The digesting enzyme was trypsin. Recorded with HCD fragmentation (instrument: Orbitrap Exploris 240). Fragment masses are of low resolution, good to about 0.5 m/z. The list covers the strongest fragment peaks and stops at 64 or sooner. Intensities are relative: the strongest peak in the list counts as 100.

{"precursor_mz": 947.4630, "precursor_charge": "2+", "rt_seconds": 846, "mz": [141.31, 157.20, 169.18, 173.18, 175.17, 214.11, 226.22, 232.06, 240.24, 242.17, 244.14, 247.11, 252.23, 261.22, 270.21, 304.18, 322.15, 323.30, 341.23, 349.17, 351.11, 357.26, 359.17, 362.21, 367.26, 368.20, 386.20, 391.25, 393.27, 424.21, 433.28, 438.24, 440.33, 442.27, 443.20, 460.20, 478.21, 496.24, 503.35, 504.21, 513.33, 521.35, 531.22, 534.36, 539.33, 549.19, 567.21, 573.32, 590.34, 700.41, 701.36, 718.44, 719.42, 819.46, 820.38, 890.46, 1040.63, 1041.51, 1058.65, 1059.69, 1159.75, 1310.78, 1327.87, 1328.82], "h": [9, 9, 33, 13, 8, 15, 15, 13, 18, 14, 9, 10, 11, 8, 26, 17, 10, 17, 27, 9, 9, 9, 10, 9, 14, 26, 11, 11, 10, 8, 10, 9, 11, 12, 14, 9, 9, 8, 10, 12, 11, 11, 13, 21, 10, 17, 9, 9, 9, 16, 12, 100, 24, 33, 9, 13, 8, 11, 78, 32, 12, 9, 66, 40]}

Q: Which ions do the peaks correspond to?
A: 261.22 (y2) | 362.21 (y3) | 433.28 (y4) | 534.36 (y5) | 718.44 (y7) | 819.46 (y8) | 890.46 (y9) | 1058.65 (y11) | 1159.75 (y12) | 1327.87 (y14) | 175.17 (b2) | 232.06 (b3) | 496.24 (b5) | 567.21 (b6) | 244.14 (y2-NH3) | 1040.63 (y11-H2O) | 157.20 (b2-H2O) | 214.11 (b3-H2O) | 478.21 (b5-H2O) | 549.19 (b6-H2O) | 367.26 (a4) | 539.33 (a6) | 719.42 (y7 isotope) | 820.38 (y8 isotope) | 1059.69 (y11 isotope) | 1328.82 (y14 isotope)

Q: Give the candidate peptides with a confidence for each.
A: SSGYTAPATPAATPSTATNK (confident, 99%)

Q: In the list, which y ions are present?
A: y2, y3, y4, y5, y7, y8, y9, y11, y12 and y14.